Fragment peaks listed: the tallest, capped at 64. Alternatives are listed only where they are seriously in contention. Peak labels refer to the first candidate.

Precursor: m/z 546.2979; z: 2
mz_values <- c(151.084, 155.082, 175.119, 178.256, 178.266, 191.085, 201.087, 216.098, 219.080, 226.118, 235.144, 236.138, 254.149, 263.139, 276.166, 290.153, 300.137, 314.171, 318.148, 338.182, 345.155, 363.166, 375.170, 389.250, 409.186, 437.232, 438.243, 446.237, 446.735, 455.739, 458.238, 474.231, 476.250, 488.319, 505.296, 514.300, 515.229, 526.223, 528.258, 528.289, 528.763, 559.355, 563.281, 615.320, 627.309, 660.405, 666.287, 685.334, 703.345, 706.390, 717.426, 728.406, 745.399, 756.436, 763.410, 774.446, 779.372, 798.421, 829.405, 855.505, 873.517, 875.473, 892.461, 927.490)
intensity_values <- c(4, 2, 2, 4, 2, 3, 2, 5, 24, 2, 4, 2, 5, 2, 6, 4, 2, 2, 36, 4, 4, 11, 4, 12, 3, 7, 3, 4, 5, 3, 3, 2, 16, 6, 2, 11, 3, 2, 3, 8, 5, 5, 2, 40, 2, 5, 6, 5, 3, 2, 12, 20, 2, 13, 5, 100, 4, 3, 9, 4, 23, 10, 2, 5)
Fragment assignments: y1 +R = 175.119, y2 +T = 276.166, y3 +L = 389.250, y7 = 873.517, b2 +M[Oxidation]A = 219.080, b6 = 703.345, y7-H2O = 855.505, b2-CH4SO = 155.082, b6-H2O = 685.334, b7-H2O = 798.421, a2 = 191.085, precursor-CH4SO^2+ = 514.300
Peptide: M[Oxidation]AENIKLTR
Confidence: 75%
Next best: SMVPNVGLKF, probability 10%
Another sequence also explains some of the peaks.
Likely co-fragmented peptide: NTFISPQQR, 2+, precursor 545.79. Ions: b2 = 216.098, b3 = 363.166, b4 = 476.250, y4 = 528.289, b5 = 563.281, y5 = 615.320, y6 = 728.406, y7 = 875.473

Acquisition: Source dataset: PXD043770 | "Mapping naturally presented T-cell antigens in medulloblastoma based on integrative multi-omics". The sample was sourced from Homo sapiens. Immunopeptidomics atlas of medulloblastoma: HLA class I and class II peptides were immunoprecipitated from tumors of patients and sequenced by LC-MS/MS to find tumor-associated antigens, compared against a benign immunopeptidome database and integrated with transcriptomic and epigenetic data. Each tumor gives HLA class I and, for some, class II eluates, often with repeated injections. Recorded for this sample: material: brain tumor tissue; clinical group: medulloblastoma; extract: HLA class I immunoprecipitation (W6/32). No protease was added before measurement. Recorded with CID fragmentation (instrument: Orbitrap Fusion Lumos).